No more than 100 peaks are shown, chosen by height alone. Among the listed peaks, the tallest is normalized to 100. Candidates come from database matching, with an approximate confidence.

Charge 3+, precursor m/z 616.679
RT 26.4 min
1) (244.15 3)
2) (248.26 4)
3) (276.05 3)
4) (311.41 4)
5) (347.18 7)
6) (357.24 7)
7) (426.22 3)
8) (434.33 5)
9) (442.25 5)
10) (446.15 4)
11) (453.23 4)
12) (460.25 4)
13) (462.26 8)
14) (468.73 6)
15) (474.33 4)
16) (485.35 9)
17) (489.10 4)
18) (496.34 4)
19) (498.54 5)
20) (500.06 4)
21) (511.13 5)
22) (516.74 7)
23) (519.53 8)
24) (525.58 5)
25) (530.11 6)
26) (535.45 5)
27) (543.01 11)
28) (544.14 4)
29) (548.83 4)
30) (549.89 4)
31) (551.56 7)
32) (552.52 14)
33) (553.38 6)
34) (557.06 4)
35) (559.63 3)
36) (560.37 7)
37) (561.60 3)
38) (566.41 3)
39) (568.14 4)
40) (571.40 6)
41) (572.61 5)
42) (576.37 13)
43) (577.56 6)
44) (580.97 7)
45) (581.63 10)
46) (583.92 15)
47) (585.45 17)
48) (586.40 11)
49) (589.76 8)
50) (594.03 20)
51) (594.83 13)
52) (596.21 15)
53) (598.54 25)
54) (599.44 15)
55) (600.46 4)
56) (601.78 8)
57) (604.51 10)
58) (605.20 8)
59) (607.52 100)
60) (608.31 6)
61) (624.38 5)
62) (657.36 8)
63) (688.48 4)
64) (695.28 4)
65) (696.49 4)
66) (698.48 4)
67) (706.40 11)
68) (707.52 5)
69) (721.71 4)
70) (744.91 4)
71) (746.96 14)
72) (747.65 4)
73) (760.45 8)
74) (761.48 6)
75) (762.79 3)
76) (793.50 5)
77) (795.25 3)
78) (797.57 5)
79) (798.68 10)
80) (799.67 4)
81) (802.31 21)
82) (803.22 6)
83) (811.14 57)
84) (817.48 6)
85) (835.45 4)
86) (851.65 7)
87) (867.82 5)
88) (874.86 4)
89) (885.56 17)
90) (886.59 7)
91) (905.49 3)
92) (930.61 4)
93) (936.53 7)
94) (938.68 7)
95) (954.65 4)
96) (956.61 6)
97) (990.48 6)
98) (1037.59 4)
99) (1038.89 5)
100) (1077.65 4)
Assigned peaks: 244.15 is y2, 706.40 is y6, 835.45 is y7, 936.53 is y8, 1037.59 is y9, 519.53 is y9++, 746.96 is y13++, 811.14 is y14++, 583.92 is y15+++, 585.45 is b5, 698.48 is b6, 707.52 is y6 isotope
Proposed peptide: VKQTQLLTTEGNYKPK
Confidence: 99%
Formula: C82H138N22O26 | Calculated mass: 1847.0153 Da | Explained intensity: 18% | Bonds covered: 10 of 15 | Protein: Uncharacterized protein (tmk, A0A0H3K732) | Taxon: Staphylococcus aureus | Measured neutral mass: 1847.015 Da

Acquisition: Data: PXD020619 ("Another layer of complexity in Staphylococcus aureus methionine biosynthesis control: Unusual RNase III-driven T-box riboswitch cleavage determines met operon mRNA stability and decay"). This sample is of Staphylococcus aureus subsp. aureus str. Newman origin. The sample: strain: Newman; material: cells; medium: chemically defined medium without methionine; treatment: methionine addition after methionine deprivation; dose: 10 mM methionine; time: 60 min after methionine addition; method: Orbitrap Elite, label-free. The digestion used trypsin. The fragmentation method was CID. Fragment tolerance: 0.5 m/z.